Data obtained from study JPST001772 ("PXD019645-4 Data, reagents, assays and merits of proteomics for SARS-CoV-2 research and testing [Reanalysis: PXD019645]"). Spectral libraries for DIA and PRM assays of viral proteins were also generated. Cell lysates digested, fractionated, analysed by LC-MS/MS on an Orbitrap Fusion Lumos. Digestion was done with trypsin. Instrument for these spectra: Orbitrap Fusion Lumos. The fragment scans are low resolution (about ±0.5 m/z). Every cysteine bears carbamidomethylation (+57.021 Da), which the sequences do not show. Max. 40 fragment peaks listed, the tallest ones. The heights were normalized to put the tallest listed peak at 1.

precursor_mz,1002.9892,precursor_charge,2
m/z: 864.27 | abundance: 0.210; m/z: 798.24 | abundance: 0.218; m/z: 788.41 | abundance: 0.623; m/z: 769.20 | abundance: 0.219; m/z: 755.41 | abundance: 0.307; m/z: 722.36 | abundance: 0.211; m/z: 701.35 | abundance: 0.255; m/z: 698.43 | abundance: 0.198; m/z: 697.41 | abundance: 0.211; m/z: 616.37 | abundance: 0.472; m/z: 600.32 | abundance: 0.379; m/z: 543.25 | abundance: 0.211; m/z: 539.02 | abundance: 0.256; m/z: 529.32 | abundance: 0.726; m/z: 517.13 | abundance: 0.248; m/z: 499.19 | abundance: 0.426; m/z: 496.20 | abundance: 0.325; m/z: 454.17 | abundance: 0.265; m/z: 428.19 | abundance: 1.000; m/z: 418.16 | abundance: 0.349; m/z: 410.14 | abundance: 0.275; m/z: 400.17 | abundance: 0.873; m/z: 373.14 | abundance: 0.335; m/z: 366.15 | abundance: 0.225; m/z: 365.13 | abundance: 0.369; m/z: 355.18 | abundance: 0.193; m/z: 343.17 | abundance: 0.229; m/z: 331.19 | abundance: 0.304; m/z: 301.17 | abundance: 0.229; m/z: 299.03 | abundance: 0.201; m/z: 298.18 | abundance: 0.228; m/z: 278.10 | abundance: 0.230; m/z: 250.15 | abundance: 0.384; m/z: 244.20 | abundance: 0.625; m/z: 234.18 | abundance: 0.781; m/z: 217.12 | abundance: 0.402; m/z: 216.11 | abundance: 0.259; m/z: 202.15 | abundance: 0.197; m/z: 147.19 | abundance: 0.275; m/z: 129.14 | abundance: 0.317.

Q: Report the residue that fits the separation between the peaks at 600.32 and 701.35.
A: The interval measures 101.03 and matches threonine (T), residue mass 101.05.

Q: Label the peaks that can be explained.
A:
147.19	y_1
244.20	y_2
331.19	y_3
428.19	y_4
529.32	y_5
600.32	y_6
701.35	y_7
788.41	y_8
217.12	b_2
418.16	b_4
517.13	b_5
129.14	y_1-H2O
400.17	b_4-H2O
499.19	b_5-H2O

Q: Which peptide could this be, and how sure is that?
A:
* TDNSVASSPSSAISTATPSPK | high

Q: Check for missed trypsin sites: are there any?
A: No missed cleavages.